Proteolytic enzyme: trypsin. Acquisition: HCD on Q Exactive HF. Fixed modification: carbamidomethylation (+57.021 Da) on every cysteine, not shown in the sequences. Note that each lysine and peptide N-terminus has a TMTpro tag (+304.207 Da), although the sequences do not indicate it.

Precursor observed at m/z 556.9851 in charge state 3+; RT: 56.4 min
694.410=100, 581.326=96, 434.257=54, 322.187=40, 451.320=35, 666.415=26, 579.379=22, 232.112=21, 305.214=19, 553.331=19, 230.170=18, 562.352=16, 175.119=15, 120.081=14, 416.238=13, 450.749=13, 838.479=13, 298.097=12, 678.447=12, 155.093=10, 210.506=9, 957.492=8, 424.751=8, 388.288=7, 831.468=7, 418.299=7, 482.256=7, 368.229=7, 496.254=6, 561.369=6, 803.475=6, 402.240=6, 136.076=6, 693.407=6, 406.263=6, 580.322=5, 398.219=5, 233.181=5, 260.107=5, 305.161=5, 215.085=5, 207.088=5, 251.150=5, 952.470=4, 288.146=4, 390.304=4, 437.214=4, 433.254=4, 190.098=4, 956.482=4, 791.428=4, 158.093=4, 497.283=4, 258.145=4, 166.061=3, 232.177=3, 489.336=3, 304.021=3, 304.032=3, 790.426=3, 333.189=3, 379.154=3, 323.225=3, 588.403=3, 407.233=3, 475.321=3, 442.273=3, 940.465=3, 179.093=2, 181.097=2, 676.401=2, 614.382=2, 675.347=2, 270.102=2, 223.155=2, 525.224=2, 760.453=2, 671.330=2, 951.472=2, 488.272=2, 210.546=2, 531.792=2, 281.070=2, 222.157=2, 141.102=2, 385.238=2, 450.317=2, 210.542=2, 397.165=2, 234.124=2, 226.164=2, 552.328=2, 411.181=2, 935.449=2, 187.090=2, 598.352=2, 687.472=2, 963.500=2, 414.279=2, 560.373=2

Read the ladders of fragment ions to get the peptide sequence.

Charge 3+ and m/z 556.9851 put the neutral mass of the precursor at 1667.933 Da.

From the C-terminus, the y series, with water plus one proton (19.018) as its origin:
y1 451.320: +432.302 = K(+304.21)
y2 579.379: +128.059 = Q
y3 678.447: +99.068 = V
y4 838.479: +160.032 = C(+57.02)
Going from the last y ion to the whole peptide (MH+): 830.46 = an unread stretch

b ladder from the N-terminus, baseline proton = 1.007:
b1 434.257: +433.250 = E with the terminal +304.21
b2 581.326: +147.069 = F
b3 694.410: +113.084 = L/I
b4 831.468: +137.058 = H

The sequence assigned to this spectrum is EFLHCVQK, and its computed mass is 1667.931 Da. These steps cannot tell L from I.

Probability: 99%
Peak annotations: 694.410 -> b_3; 581.326 -> b_2; 434.257 -> b_1; 451.320 -> y_1; 666.415 -> a_3; 579.379 -> y_2; 232.112 -> int CV-CO; 305.214 -> whole tag; 553.331 -> a_2; 562.352 -> y_2-NH3; 120.081 -> Imm-F; 416.238 -> b_4(2+); 838.479 -> y_4; 298.097 -> int HC; 678.447 -> y_3; 831.468 -> b_4; 496.254 -> b_5(2+); 561.369 -> y_2-H2O; 803.475 -> a_4; 406.263 -> a_1; 398.219 -> int FLH; 260.107 -> int CV; 251.150 -> int LH; 407.233 -> b_4-H2O(2+); 676.401 -> b_3-H2O; 270.102 -> int HC-CO; 223.155 -> int LH-CO; 525.224 -> int HCVQ; 488.272 -> y_5(2+); 397.165 -> int HCV; 226.164 -> y_1(2+); 411.181 -> int LHC